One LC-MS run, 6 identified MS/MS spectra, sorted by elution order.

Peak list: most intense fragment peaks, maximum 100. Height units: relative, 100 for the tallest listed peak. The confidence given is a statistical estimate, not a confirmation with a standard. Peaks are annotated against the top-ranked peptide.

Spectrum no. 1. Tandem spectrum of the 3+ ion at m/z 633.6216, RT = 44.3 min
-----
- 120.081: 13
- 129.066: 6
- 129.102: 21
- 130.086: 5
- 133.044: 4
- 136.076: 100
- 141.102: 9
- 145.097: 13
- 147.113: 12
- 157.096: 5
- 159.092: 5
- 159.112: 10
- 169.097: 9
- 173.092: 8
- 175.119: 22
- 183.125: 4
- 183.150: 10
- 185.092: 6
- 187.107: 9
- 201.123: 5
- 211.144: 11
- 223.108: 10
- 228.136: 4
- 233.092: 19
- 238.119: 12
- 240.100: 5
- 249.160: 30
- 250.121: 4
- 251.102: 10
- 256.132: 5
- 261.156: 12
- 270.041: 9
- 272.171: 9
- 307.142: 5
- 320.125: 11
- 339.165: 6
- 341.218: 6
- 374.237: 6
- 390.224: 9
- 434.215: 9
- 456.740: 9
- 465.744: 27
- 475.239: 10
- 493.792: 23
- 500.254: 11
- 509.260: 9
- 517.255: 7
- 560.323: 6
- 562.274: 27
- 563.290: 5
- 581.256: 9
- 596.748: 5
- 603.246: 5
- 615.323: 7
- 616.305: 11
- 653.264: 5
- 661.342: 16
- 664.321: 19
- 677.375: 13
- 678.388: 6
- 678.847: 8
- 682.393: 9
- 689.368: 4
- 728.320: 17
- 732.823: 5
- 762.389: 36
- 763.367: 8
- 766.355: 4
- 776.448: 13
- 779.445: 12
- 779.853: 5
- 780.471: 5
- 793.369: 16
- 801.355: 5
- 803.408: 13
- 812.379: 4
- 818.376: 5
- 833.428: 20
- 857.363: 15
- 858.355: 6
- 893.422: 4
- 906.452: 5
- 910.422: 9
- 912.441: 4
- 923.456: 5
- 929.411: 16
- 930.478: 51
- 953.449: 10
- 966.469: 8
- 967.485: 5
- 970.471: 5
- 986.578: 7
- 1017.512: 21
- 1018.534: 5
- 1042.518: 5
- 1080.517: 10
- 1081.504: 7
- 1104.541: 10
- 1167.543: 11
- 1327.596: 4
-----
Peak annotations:
  175.12 y1
  434.22 y3
  581.26 y4
  728.32 y5
  857.36 y6
  732.82 y11++
  801.36 b7
  929.41 b8
  517.26 y4-CH4SO
  664.32 y5-CH4SO
  906.45 y7-CH4SO
  249.16 a2
  120.08 imm F
  133.04 imm C(cam)
  136.08 imm Y
Proposed peptide: LYSAHNDQLEFM(ox)C(cam)VR - high
Chemical formula: C81H123N23O26S2; Error: -1.1 ppm; Bond coverage: 8 of 14; Organism: Dicentrarchus labrax; Observed mass: 1897.843 Da
Probably co-isolated: YSSPATVSGWGR/2 at m/z 634.31, with b2 251.10, y4 475.24, y5 562.27, y6 661.34, y7 762.39, b8 793.37, y8 833.43, y9 930.48, y10 1017.51, y11 1104.54

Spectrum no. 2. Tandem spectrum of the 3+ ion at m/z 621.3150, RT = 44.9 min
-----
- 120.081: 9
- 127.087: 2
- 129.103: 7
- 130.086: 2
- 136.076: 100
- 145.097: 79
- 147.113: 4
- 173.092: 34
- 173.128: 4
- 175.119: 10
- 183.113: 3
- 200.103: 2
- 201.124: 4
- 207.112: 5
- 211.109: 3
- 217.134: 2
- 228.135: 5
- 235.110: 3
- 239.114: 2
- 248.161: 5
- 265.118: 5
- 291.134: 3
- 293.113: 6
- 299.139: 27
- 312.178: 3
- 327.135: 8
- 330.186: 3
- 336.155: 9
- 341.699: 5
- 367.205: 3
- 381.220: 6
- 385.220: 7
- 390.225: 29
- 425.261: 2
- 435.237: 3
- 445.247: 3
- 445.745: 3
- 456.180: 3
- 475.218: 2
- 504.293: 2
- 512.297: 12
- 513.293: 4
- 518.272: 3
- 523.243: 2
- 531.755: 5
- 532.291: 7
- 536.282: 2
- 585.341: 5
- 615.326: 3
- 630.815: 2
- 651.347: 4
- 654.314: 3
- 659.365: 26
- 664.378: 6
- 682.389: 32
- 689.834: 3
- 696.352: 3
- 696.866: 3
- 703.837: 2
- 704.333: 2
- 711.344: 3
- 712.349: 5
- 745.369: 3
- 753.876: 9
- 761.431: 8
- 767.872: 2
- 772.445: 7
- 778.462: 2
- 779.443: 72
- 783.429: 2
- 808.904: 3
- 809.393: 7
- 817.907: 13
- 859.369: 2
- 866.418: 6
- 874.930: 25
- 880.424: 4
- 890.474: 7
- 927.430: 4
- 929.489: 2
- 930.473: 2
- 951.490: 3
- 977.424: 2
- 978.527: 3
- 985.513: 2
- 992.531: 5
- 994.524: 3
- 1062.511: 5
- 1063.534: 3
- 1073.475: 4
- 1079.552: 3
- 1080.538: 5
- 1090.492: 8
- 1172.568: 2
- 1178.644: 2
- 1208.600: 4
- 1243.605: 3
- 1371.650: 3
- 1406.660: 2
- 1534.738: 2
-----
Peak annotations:
  175.12 y1
  312.18 y2
  425.26 y3
  512.30 y4
  659.37 y5
  330.19 y5++
  772.45 y6
  992.53 y8
  753.88 y12++
  817.91 y13++
  874.93 y14++
  228.14 b2
  927.43 b8
  1090.49 b9
  745.37 y12-NH3++
  808.90 y13-H2O++
  809.39 y13-NH3++
  866.42 y14-NH3++
  211.11 b2-NH3
  1073.48 b9-NH3
  120.08 imm F
  136.08 imm Y
Proposed peptide: INQDRQDGYIFSLHR - high
Chemical formula: C81H124N26O25; Error: +0.0 ppm; Bond coverage: 11 of 14; Organism: Dicentrarchus labrax; Observed mass: 1860.923 Da

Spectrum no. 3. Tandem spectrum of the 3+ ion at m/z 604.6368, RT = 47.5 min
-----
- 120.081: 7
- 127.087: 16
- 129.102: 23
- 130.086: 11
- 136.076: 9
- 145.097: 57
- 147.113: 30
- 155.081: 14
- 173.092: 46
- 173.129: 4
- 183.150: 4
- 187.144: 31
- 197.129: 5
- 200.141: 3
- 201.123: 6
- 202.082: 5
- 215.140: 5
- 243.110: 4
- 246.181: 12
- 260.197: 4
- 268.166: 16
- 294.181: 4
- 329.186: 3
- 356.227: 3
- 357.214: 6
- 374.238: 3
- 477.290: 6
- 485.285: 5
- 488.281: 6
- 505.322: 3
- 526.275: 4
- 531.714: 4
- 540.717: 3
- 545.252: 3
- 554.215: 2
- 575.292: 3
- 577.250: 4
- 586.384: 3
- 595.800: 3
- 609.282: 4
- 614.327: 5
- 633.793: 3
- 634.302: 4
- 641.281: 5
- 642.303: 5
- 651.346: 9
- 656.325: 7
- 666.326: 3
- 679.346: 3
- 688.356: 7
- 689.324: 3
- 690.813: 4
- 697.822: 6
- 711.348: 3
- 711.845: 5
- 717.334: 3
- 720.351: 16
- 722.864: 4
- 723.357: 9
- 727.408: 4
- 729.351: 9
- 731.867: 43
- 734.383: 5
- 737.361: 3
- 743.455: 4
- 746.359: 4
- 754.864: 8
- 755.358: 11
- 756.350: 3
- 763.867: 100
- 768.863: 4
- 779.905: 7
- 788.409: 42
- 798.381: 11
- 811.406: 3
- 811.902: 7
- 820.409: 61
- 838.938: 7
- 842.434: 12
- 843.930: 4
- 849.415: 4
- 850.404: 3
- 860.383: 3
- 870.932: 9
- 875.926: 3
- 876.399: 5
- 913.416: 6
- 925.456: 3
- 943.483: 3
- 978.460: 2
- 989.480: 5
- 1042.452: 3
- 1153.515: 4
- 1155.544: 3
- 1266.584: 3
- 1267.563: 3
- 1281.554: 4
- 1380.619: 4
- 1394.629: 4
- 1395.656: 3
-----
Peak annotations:
  147.11 y1
  246.18 y2
  374.24 y3
  488.28 y4
  651.35 y5
  798.38 y6
  913.42 y7
  1042.45 y8
  1155.54 y9
  656.33 y10++
  720.35 y11++
  763.87 y12++
  820.41 y13++
  870.93 y14++
  173.09 b2
  329.19 b6++
  129.10 y1-H2O
  130.09 y1-NH3
  356.23 y3-H2O
  357.21 y3-NH3
  734.38 y6-CH4SO
  849.42 y7-CH4SO
  688.36 y11-CH4SO++
  711.35 y11-H2O++
  731.87 y12-CH4SO++
  754.86 y12-H2O++
  755.36 y12-NH3++
  788.41 y13-CH4SO++
  811.41 y13-H2O++
  811.90 y13-NH3++
  838.94 y14-CH4SO++
  155.08 b2-H2O
  268.17 b3-H2O
  145.10 a2
  173.13 LS-CO internal
  187.14 TL-CO internal
  197.13 TL-H2O internal
  201.12 LS internal
  215.14 TL internal
  243.11 NQ internal
  485.29 LSQR internal
  136.08 imm Y
  711.85 y11-H2O++ M+1
Proposed peptide: ATLSQRLEDM(ox)YNQVK - high
Chemical formula: C76H126N22O27S; Error: +0.1 ppm; Bond coverage: 14 of 14; Organism: Dicentrarchus labrax; Observed mass: 1810.889 Da

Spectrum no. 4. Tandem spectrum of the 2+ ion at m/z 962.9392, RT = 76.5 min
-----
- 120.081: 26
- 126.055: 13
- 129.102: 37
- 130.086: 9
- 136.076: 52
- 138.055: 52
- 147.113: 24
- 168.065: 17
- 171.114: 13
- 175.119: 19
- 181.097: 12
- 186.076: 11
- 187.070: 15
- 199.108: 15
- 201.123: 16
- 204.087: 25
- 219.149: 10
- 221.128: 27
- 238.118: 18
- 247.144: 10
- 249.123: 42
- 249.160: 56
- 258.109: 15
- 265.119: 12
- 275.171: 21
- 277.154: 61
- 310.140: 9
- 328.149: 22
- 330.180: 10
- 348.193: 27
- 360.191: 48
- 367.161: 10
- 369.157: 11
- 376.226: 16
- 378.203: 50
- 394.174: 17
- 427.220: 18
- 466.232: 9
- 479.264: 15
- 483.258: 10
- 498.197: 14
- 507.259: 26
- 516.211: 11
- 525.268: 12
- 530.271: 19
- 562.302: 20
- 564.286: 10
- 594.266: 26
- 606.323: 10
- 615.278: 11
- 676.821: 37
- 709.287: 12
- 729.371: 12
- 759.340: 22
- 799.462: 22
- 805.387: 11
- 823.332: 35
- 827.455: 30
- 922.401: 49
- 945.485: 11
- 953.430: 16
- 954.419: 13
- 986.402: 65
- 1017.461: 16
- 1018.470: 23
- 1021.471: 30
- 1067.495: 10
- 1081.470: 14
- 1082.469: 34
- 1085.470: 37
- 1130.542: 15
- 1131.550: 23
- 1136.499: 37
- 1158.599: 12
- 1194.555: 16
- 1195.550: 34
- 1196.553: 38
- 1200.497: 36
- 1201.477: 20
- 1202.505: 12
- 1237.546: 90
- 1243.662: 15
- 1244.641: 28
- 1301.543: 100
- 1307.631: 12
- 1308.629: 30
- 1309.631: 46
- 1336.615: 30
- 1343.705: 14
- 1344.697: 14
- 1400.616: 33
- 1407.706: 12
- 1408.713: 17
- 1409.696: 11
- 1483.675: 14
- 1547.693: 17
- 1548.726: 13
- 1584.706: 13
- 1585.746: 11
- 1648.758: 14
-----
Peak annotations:
  175.12 y1
  594.27 y5
  709.29 y6
  823.33 y7
  986.40 y8
  1085.47 y9
  1200.50 y10
  1301.54 y11
  1400.62 y12
  1547.69 y13
  277.15 b2
  378.20 b3
  525.27 b4
  530.27 y5-CH4SO
  759.34 y7-CH4SO
  922.40 y8-CH4SO
  1021.47 y9-CH4SO
  1136.50 y10-CH4SO
  1237.55 y11-CH4SO
  1336.62 y12-CH4SO
  1483.68 y13-CH4SO
  360.19 b3-H2O
  507.26 b4-H2O
  606.32 b5-H2O
  249.16 a2
  954.42 precursor-NH3++
  330.18 TFV-H2O internal
  348.19 TFV internal
  120.08 imm F
  136.08 imm Y
Proposed peptide: LYTFVTDVYNDAM(ox)NSR - high
Chemical formula: C84H125N21O29S; Error: -1.8 ppm; Bond coverage: 11 of 15; Organism: Dicentrarchus labrax; Observed mass: 1923.864 Da
Probably co-isolated: MGPTEVLIEM(ox)QDWTGAK/2 at m/z 961.46, with y1 147.11, y3 275.17, b5 516.21, y5 562.30, b6 615.28, y7 805.39, y9 1081.47, y10 1194.56, y11 1307.63

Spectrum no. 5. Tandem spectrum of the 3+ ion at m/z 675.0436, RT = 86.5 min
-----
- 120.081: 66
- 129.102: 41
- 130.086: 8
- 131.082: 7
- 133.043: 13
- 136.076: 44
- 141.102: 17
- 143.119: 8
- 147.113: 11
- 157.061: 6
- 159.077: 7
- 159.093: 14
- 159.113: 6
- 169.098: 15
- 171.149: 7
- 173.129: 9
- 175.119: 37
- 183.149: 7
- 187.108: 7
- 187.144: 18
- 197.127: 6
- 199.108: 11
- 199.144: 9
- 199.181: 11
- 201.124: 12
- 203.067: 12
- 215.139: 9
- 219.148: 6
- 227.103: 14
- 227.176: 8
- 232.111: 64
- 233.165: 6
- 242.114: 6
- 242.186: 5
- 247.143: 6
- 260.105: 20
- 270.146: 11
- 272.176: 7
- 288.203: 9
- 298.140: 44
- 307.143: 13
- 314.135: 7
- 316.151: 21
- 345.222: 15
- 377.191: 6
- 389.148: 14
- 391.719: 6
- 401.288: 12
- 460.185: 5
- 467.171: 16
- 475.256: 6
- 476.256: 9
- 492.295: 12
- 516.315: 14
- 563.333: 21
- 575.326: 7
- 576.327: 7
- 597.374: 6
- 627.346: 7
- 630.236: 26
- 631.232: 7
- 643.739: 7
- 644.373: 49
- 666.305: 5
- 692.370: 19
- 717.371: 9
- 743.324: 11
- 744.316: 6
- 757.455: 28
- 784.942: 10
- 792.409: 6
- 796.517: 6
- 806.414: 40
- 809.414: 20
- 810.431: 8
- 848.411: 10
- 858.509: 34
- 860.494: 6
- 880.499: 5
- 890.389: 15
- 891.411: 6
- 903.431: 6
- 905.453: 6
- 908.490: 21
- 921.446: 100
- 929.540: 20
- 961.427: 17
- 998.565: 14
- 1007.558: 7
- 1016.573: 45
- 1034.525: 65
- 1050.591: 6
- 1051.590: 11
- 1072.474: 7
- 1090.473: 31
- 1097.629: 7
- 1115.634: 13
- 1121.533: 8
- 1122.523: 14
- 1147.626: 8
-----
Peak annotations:
  175.12 y1
  288.20 y2
  401.29 y3
  516.32 y4
  644.37 y5
  757.46 y6
  858.51 y7
  929.54 y8
  1016.57 y9
  1115.63 y10
  242.19 b2
  809.41 b6
  908.49 b7
  1007.56 b8
  627.35 y5-NH3
  998.57 y9-H2O
  1097.63 y10-H2O
  1147.63 b10-H2O
  880.50 a7
  120.08 imm F
  136.08 imm Y
Proposed peptide: LKQEYFVVSATLQDIIR - high
Chemical formula: C93H151N23O27; Error: -3.0 ppm; Bond coverage: 12 of 16; Observed mass: 2022.109 Da

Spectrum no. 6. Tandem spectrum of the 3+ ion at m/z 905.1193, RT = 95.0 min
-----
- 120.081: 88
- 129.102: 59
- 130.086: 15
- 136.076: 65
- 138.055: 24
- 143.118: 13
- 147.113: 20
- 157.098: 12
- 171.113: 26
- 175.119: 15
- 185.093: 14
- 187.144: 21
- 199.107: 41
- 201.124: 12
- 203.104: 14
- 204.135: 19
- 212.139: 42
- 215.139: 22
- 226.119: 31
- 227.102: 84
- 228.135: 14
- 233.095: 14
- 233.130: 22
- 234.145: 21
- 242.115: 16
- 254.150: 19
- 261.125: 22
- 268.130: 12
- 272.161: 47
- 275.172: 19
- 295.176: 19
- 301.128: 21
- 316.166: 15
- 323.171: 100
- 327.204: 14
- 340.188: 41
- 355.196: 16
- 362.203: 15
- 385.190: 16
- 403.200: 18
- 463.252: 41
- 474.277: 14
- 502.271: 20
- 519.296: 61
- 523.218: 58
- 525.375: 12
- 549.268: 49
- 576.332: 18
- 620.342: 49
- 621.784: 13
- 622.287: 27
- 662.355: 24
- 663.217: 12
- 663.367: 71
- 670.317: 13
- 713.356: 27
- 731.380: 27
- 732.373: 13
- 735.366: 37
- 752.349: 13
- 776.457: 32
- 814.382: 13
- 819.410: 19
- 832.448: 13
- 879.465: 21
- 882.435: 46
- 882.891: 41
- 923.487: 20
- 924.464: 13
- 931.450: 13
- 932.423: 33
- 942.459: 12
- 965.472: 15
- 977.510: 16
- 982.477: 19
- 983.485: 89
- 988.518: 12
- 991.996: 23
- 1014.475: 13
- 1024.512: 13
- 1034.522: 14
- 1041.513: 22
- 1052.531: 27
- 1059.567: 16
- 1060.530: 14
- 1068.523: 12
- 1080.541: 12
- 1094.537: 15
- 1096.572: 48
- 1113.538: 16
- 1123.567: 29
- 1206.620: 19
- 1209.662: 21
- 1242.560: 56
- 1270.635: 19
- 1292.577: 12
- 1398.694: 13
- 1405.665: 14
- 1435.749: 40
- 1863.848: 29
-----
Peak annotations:
  147.11 y1
  234.15 y2
  362.20 y3
  463.25 y4
  576.33 y5
  663.37 y6
  776.46 y7
  923.49 y8
  1052.53 y9
  1123.57 y10
  1270.64 y11
  1398.69 y12
  992.00 y18++
  171.11 b2
  272.16 b3
  403.20 b4
  502.27 b5
  731.38 b7
  129.10 y1-H2O
  130.09 y1-NH3
  1034.52 y9-H2O
  1059.57 y10-CH4SO
  983.49 y18-NH3++
  254.15 b3-H2O
  385.19 b4-H2O
  143.12 a2
  474.28 a5
  120.08 imm F
Proposed peptide: GITMVQTPSTLGEQFAEM(ox)ISLTQSK - high
Chemical formula: C116H193N29O41S2; Error: +0.4 ppm; Bond coverage: 17 of 24; Organism: Dicentrarchus labrax; Observed mass: 2712.336 Da

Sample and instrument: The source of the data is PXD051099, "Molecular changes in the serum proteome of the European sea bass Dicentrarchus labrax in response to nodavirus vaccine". This one is from Dicentrarchus labrax. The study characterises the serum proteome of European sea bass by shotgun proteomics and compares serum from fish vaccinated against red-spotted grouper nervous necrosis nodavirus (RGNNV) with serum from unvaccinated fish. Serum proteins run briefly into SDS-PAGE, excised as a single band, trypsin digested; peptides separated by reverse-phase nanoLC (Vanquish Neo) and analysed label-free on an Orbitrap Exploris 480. Sample conditions: material: blood serum. The protease used was trypsin. Mass spectrometer used: Orbitrap Exploris 480.